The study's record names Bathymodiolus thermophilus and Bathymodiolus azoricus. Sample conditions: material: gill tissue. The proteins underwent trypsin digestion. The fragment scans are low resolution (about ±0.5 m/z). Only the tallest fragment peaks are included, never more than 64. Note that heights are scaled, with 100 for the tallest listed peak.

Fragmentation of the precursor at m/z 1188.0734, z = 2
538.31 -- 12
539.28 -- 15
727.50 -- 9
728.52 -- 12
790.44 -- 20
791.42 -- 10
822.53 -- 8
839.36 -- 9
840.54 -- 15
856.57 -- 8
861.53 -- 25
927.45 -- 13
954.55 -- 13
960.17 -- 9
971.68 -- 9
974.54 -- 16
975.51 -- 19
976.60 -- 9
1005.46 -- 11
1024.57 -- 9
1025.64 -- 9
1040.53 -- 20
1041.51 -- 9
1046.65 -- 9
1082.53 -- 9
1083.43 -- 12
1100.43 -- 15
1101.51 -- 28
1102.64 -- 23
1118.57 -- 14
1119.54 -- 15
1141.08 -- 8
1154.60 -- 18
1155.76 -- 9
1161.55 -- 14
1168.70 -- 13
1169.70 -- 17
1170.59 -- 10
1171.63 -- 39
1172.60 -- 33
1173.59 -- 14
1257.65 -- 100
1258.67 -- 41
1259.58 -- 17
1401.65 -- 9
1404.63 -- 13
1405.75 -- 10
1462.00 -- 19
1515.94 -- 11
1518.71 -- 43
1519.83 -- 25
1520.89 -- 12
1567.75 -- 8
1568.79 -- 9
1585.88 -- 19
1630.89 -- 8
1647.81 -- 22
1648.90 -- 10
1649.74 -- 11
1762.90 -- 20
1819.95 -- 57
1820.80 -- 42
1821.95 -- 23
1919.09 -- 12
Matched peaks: 790.44 = y7; 861.53 = y8; 974.54 = y9; 1257.65 = y12; 1404.63 = y13; 1518.71 = y15; 1647.81 = y16; 1762.90 = y17; 1819.95 = y18; 1919.09 = y19; 960.17 = y19++; 728.52 = b8; 1118.57 = b12; 1401.65 = b15; 1585.88 = b17; 1168.70 = y11-H2O; 1169.70 = y11-NH3; 538.31 = b6-H2O; 539.28 = b6-NH3; 839.36 = b9-H2O; 840.54 = b9-NH3; 954.55 = b11-NH3; 1101.51 = b12-NH3; 1171.63 = b13-H2O; 1567.75 = b17-H2O; 1568.79 = b17-NH3; 791.42 = y7 isotope; 1102.64 = b12-NH3 isotope; 1170.59 = y11-NH3 isotope; 1172.60 = b13-H2O isotope; 1258.67 = y12 isotope; 1405.75 = y13 isotope; 1519.83 = y15 isotope; 1648.90 = y16 isotope; 1820.80 = y18 isotope
Peptide: GLNTAVGDEGGFAPDLASNEEAIK
Probability: 0.99
Modifications: none; Elemental formula: C101H159N27O39; Theoretical neutral mass: 2374.1288 Da; Precursor mass error: +1.4 ppm; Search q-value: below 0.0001; Precursor neutral mass: 2374.132 Da; Order taken from the database: G1-A5, A13-D15, S18-K24